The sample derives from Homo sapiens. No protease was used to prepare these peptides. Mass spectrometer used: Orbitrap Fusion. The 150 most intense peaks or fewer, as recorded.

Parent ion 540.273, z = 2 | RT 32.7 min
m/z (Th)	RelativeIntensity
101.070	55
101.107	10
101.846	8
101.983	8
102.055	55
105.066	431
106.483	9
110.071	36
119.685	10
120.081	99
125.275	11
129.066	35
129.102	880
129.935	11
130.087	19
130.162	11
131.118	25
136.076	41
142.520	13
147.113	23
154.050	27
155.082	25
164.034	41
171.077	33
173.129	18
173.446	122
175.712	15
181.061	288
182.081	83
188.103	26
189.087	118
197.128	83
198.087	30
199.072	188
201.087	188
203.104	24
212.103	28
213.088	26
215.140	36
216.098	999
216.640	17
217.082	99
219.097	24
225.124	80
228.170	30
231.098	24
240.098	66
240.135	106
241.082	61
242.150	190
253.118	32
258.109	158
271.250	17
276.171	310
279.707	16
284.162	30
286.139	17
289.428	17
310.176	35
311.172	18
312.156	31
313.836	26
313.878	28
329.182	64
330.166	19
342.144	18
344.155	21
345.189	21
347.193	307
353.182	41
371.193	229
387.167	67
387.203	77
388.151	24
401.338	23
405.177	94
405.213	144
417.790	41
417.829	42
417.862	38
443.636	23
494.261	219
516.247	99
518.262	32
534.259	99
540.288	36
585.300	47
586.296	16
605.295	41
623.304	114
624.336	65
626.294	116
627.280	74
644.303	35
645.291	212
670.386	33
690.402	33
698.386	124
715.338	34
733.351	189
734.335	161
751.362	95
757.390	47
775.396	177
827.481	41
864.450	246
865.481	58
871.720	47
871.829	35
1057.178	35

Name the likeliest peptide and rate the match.
SQIQEFKEA [99%]

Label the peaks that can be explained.
b2 216.098, y3 347.193, y7 864.450, IQE internal 371.193, y4 494.261, b6 733.351, y2-H2O 201.087, b2-NH3 199.072, y6-NH3 734.335, EFK internal 405.213, y5 623.304, immonium F 120.081, EFKE internal 534.259, y6 751.362, QEF internal 405.177, EFK-H2O internal 387.203, QEF-H2O internal 387.167, b3 329.182, immonium E 102.055, immonium Q 101.070, IQE-H2O internal 353.182, y5-H2O 605.295, b6-H2O 715.338, IQEF internal 518.262, y5++ 312.156, b2-H2O 198.087, a2 188.103, y2 219.097, y3-NH3 330.166, b3-H2O 311.172, immonium K 101.107

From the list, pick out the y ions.
y2, y3, y4, y5, y6 and y7.

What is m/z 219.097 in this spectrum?
m/z 219.097: y2, the last 2 residues (EA), charge 1+.